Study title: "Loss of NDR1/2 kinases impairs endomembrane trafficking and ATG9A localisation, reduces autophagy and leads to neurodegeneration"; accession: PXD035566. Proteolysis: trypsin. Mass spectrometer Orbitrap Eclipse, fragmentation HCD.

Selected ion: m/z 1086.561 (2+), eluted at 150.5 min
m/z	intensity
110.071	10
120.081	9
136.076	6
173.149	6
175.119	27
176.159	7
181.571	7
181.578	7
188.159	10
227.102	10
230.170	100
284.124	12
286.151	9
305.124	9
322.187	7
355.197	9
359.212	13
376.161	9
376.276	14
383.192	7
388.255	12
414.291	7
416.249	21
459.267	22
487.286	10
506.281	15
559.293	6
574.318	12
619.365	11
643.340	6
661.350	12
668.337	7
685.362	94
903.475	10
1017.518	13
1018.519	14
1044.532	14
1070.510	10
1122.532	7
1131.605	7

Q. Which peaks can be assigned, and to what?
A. 175.119 [y1], 227.102 [internal PE], 230.170 [intact tag], 284.124 [internal PEG], 286.151 [y2-17], 383.192 [internal PEGV], 388.255 [a1], 416.249 [b1], 459.267 [y4], 487.286 [b2], 574.318 [b3], 643.340 [b4-18], 661.350 [b4], 668.337 [y6-17], 685.362 [y6], 903.475 [b6], 1017.518 [b7], 1018.519 [b7 isotope]

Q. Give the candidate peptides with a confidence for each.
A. [TMT6plex]-WASSLENLLEDPEGVQR (high, 99%)

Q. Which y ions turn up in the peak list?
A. y1, y4 and y6.